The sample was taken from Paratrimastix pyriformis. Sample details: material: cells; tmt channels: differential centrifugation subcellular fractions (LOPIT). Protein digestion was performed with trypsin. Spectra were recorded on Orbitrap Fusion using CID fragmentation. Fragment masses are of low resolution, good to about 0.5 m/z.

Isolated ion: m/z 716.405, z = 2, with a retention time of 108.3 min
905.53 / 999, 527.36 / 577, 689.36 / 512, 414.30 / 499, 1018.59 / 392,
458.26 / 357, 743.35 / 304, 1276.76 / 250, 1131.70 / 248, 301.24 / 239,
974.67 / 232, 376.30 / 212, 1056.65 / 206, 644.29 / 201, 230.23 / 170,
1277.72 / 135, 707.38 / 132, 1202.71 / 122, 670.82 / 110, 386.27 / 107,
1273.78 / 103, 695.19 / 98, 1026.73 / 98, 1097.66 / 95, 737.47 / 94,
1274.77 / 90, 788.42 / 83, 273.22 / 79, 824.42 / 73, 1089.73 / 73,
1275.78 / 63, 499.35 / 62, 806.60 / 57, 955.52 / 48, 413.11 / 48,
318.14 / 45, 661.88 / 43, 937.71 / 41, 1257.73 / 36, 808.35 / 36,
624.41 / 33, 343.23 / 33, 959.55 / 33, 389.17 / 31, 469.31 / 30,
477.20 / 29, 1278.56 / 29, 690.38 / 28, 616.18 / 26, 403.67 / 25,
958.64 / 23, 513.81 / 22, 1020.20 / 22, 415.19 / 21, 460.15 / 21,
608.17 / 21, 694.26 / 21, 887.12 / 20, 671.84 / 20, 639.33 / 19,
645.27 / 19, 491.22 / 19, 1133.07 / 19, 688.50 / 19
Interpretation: (tmt)-AILPISMAAC(cam)R
Estimated confidence: 0.99
Molecular formula: C59[13C]4H111N16[15N]O16S2; Backbone bonds with an ion: 10 of 10; From protein: phosphopyruvate hydratase (PAPYR_1396, A0SNX4); Taxon: Paratrimastix pyriformis; Cleavage: one end was not made by the enzyme; Order not shown by the fragments: none
Fragment ions: 273.22 -> a1, 301.24 -> b1, 318.14 -> y2-17, 386.27 -> a2, 389.17 -> y3-17, 414.30 -> b2, 415.19 -> b2 13C, 460.15 -> y4-17, 477.20 -> y4, 499.35 -> a3, 527.36 -> b3, 608.17 -> y5, 624.41 -> b4, 695.19 -> y6, 707.38 -> prec-18^2, 737.47 -> b5, 806.60 -> b6-18, 808.35 -> y7, 824.42 -> b6, 905.53 -> y8, 937.71 -> b7-18, 955.52 -> b7, 1018.59 -> y9, 1026.73 -> b8, 1097.66 -> b9, 1131.70 -> y10, 1257.73 -> b10